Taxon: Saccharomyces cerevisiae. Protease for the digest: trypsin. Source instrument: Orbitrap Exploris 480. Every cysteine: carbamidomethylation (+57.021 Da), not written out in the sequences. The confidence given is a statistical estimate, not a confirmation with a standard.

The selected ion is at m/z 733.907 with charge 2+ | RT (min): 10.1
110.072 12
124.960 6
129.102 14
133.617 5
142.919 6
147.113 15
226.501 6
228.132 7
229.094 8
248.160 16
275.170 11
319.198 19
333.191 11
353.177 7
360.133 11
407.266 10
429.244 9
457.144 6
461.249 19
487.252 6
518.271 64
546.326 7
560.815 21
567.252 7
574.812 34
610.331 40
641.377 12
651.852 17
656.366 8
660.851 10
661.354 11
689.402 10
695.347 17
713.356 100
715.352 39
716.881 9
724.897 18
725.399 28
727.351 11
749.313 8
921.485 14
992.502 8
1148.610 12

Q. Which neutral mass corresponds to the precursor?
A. From (m/z − 1.00728) × 2 we get 1465.799 Da.

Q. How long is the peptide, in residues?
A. Its length is 12 residues.

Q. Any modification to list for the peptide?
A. Negative.

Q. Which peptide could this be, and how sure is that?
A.
1) RKLEEQHNIATK (confident)

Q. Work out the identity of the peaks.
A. 110.072 = imm. H, 129.102 = y1-H2O, 147.113 = y1, 228.132 = internal NI, 248.160 = y2, 319.198 = y3, 333.191 = y6-H2O^2, 461.249 = b7^2, 518.271 = b8^2, 546.326 = y5, 574.812 = b9^2, 610.331 = b10^2, 651.852 = b11-H2O^2, 656.366 = b5, 660.851 = b11^2, 661.354 = b11^2 13C, 724.897 = prec-H2O^2, 725.399 = prec-NH3^2, 921.485 = b7, 1148.610 = b9